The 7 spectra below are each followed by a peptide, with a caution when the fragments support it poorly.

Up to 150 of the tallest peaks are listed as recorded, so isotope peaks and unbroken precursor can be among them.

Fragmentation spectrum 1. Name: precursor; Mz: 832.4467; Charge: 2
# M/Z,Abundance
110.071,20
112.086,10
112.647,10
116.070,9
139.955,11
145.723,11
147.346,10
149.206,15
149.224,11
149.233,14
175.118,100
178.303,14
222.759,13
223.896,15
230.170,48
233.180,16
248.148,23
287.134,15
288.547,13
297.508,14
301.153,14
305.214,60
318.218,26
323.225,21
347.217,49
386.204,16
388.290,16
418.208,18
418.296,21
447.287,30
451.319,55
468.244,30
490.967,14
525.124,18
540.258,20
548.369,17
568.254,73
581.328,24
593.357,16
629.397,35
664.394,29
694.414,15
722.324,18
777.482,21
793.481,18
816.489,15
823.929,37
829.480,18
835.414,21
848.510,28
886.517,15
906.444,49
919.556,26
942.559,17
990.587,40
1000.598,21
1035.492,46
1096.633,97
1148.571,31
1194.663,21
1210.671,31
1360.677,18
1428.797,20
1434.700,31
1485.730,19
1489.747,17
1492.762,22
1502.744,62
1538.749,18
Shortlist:
#1 [+304.2071]-C[+45.9877]NPGLAEIIVER	90%
From protein: Glycogen phosphorylase, brain form (Pygb, Q8CI94)
Interpreted peaks: {"175.118": "y1", "1096.633": "y10", "568.254": "b2", "305.214": "cleaved tag", "906.444": "b6", "1035.492": "b7", "823.929": "parent-NH3(2+)", "629.397": "y5", "1210.671": "y11", "1148.571": "b8", "468.244": "int. PGLAE", "581.328": "int. PGLAEI", "835.414": "b5", "540.258": "a2", "829.480": "y7", "722.324": "b4", "1489.747": "b11", "942.559": "y8", "386.204": "y3-NH3", "287.134": "y2-NH3", "112.086": "imm. R-NH3"}

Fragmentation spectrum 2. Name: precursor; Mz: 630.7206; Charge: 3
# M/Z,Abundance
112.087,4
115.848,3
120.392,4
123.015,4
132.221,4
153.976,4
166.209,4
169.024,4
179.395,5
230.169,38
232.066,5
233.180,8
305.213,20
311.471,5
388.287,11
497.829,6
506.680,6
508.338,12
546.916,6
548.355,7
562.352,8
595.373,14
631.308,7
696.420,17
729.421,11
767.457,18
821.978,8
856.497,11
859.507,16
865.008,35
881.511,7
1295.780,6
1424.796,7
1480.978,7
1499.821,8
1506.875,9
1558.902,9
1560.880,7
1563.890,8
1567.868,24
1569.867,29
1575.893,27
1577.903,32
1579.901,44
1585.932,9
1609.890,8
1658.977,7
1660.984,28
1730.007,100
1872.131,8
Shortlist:
#1 [TMTpro]-KK[TMTpro]EEATSGK[TMTpro]	50%
#2 K[TMTpro]K[TMTpro]EEATSGK[TMTpro]	40%
Interpreted peaks, assuming the first: {"305.213": "cleaved tag", "767.457": "y5", "696.420": "y4", "595.373": "y3", "508.338": "y2", "729.421": "y8(2+)", "562.352": "b4(2+)", "497.829": "b3(2+)", "1295.780": "b6"}

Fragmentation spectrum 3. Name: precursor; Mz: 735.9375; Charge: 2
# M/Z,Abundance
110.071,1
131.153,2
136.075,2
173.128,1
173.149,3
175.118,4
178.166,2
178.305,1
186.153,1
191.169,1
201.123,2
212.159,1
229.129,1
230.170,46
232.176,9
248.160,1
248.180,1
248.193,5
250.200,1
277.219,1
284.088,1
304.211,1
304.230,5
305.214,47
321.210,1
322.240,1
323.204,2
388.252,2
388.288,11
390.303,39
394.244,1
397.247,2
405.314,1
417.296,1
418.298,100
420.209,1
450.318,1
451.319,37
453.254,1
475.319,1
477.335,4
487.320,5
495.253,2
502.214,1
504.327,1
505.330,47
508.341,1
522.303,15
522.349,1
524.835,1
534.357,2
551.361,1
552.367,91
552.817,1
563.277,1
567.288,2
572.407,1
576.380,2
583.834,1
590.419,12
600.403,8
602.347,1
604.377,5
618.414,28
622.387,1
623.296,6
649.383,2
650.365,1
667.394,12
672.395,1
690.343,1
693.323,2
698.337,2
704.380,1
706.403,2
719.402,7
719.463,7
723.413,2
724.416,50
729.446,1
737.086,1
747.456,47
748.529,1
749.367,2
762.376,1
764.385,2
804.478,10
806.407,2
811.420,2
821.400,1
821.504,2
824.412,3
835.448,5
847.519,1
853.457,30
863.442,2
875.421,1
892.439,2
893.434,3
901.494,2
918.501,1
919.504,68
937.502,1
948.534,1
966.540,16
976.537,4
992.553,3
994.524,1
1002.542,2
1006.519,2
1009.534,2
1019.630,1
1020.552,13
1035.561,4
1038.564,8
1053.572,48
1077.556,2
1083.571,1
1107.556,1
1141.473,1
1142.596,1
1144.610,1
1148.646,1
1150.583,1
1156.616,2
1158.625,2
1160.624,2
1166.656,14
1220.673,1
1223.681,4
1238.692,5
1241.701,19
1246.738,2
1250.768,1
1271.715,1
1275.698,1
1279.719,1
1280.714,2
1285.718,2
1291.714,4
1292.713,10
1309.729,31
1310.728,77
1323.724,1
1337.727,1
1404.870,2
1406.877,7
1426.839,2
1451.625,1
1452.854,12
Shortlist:
#1 [TMTpro]-LSLQ[Deamidated]GDTK[TMTpro]	99%
Calculated mass: 1469.8587 Da; Cleavages seen: 7 of 7; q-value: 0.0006; From protein: Carboxylesterase 1F (Ces1f, Q91WU0)
Interpreted peaks: {"418.298": "b1", "552.367": "y2", "919.504": "b6", "724.416": "y4", "1053.572": "y7", "747.456": "b4", "305.214": "cleaved tag", "505.330": "b2", "390.303": "a1", "451.319": "y1", "853.457": "y5", "618.414": "b3", "966.540": "y6", "1020.552": "b7", "667.394": "y3", "590.419": "a3", "804.478": "b5", "600.403": "b3-H2O", "719.463": "a4", "487.320": "b2-H2O", "835.448": "y5-H2O", "1035.561": "y7-H2O", "477.335": "a2", "992.553": "a7", "1002.542": "b7-H2O", "649.383": "y3-H2O", "201.123": "int. SL", "534.357": "y2-H2O", "706.403": "y4-H2O", "901.494": "b6-H2O", "650.365": "y3-NH3", "729.446": "b4-H2O", "948.534": "y6-H2O", "173.128": "int. SL-CO"}

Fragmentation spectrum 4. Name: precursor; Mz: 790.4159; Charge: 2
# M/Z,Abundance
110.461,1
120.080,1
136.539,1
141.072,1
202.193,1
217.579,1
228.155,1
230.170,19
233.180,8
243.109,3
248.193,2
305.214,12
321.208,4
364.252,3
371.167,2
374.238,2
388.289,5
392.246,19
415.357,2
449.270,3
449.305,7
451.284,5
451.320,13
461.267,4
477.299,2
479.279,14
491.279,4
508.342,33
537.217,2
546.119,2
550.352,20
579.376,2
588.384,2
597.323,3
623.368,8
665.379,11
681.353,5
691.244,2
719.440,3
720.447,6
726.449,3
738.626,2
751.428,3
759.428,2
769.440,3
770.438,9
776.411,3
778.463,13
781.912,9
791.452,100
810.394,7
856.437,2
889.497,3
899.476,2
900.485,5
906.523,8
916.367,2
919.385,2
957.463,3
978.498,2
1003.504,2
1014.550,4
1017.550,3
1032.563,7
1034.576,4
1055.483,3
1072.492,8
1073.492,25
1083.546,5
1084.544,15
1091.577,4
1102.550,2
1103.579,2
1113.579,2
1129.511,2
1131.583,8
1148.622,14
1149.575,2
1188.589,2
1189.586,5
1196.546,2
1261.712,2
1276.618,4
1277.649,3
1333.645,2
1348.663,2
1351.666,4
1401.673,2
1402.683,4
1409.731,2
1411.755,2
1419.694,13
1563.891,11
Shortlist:
#1 [TMTpro]-SSW[Oxidation]EFDGK[TMTpro]	90%
Calculated mass: 1578.8175 Da; Cleavages seen: 7 of 7; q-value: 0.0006; From protein: Titin (Ttn, A2ASS6)
Interpreted peaks: {"508.342": "y2", "392.246": "b1", "479.279": "b2", "451.320": "y1", "305.214": "cleaved tag", "770.438": "y4", "1072.492": "b6", "623.368": "y3", "810.394": "b4", "451.284": "a2", "681.353": "b3", "1083.546": "y6-H2O", "461.267": "b2-H2O", "957.463": "b5", "364.252": "a1", "899.476": "y5", "1129.511": "b7", "1188.589": "y7", "120.080": "imm. F"}

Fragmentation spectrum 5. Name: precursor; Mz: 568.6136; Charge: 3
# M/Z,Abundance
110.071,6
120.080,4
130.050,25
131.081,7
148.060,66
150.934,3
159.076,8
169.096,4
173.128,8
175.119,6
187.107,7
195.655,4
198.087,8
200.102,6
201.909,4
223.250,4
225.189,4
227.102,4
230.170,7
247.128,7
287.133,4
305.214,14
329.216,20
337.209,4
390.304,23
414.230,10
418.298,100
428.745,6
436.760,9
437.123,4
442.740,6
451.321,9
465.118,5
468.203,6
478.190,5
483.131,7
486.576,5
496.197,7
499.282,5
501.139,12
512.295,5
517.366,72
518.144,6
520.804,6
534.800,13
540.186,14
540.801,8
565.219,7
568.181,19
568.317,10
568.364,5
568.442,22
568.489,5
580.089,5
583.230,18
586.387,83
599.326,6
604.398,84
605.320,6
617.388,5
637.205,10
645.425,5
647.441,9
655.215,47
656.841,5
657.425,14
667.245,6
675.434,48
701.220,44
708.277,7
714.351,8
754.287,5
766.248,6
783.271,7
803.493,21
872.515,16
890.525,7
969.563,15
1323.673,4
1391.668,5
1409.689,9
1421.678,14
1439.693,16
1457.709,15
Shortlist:
#1 [TMTpro]-IVSAQSLAEDDVE with an aluminium ion in place of three protons (+23.958 Da) (unlocalised)	90%
From protein: Mitochondrial import receptor subunit TOM20 homolog (Tomm20, Q9DCC8)
Interpreted peaks: {"418.298": "b1", "604.398": "b3", "586.387": "b3-H2O", "517.366": "b2", "148.060": "y1", "675.434": "b4", "701.220": "y6", "130.050": "y1-H2O", "390.304": "a1", "803.493": "b5", "1439.693": "b11-H2O", "872.515": "b6-H2O", "1457.709": "b11", "305.214": "cleaved tag", "657.425": "b4-H2O", "501.139": "y4", "647.441": "a4", "159.076": "int. SA", "187.107": "int. VS", "483.131": "y4-H2O", "131.081": "int. SA-CO", "247.128": "y2", "890.525": "b6", "200.102": "int. AQ", "287.133": "int. SAQ", "169.096": "int. VS-H2O"}

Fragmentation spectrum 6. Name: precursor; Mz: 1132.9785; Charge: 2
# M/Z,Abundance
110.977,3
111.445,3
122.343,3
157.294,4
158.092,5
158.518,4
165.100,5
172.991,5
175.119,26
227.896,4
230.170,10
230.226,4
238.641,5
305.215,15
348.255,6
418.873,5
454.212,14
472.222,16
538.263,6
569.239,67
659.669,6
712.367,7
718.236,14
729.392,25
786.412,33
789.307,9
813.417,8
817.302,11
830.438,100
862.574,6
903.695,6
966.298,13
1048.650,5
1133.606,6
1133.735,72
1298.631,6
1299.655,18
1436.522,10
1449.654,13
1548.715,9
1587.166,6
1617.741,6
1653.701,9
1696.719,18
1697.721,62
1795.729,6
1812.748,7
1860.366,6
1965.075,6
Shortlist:
#1 [+304.2071]-C[+45.9877]N[+0.9840]C[+45.9877]VC[+45.9877]PGTVDTPSLQER	90%
From protein: Dehydrogenase/reductase SDR family member 6 (Bdh2, Q8JZV9)
Interpreted peaks: {"830.438": "y7", "569.239": "b2", "175.119": "y1", "729.392": "y6", "1696.719": "y15", "1299.655": "y12", "305.215": "cleaved tag", "718.236": "b3", "454.212": "b1", "966.298": "b5", "817.302": "b4", "789.307": "a4", "813.417": "y7-NH3", "712.367": "y6-NH3", "158.092": "y1-NH3"}

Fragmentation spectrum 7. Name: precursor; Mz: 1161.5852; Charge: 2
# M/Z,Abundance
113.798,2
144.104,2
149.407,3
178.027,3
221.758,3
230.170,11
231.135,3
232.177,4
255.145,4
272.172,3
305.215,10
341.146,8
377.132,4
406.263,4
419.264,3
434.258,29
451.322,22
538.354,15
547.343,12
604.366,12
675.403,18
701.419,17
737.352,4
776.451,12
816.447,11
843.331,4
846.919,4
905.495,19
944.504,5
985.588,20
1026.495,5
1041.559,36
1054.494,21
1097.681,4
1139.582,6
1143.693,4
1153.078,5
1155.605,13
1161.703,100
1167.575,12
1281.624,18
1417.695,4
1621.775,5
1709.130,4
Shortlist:
#1 [+304.2071]-ELGATEC[+45.9877]INPQDYSK[+304.2071]	90%
From protein: Alcohol dehydrogenase 1 (Adh1, P00329)
Interpreted peaks: {"1041.559": "y6", "434.258": "b1", "451.322": "y1", "1054.494": "b7", "905.495": "b6", "1281.624": "b9", "675.403": "b4", "701.419": "y3", "538.354": "y2", "1155.605": "y7", "1167.575": "b8", "776.451": "b5", "547.343": "b2", "604.366": "b3", "816.447": "y4", "305.215": "cleaved tag", "341.146": "int. PQD", "1139.582": "a8", "1153.078": "parent-NH3(2+)", "1026.495": "a7", "1621.775": "b12", "944.504": "y5", "406.263": "a1", "1417.695": "y9", "377.132": "int. C[+45.9877]IN"}

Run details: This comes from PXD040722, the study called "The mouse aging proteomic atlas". organism=Mus musculus. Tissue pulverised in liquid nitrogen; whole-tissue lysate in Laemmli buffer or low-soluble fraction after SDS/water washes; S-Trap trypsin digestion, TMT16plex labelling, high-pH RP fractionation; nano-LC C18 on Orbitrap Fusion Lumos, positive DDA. Peptides were produced with trypsin as the protease. Instrument = Orbitrap Fusion Lumos.